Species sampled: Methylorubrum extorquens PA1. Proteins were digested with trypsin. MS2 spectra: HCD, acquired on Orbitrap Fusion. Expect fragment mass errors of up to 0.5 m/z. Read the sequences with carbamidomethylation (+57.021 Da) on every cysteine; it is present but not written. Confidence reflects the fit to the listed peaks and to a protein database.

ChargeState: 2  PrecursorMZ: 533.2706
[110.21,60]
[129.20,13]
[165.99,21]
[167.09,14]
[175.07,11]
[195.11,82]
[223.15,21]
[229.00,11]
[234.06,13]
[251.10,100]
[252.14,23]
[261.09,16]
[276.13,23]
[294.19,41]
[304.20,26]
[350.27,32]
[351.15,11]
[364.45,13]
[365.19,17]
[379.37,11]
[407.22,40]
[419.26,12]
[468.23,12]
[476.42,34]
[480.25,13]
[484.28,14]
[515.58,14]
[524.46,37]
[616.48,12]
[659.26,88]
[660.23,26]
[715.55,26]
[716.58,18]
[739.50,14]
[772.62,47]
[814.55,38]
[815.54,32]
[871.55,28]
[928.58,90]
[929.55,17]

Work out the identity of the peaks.
mz,ion
928.58,y8
659.26,y5
195.11,b2
772.62,y6
294.19,b3
407.22,b4
524.46,p-H2O(2+)
871.55,y7
660.23,y5 isotope
304.20,y2
276.13,b3-H2O
929.55,y8 isotope
175.07,y1

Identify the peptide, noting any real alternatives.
{"HGVLPEEER": "99%"}

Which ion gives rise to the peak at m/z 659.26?
Peak at m/z 659.26, assigned y5: the last 5 residues (PEEER), charge 1+.

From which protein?
7,8-dihydroneopterin aldolase (folB, A0A2N9ATU1), residues 20 to 28; it is shared, with other genes numbering 1.

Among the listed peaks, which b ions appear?
b2, b3 and b4.

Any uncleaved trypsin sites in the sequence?
None.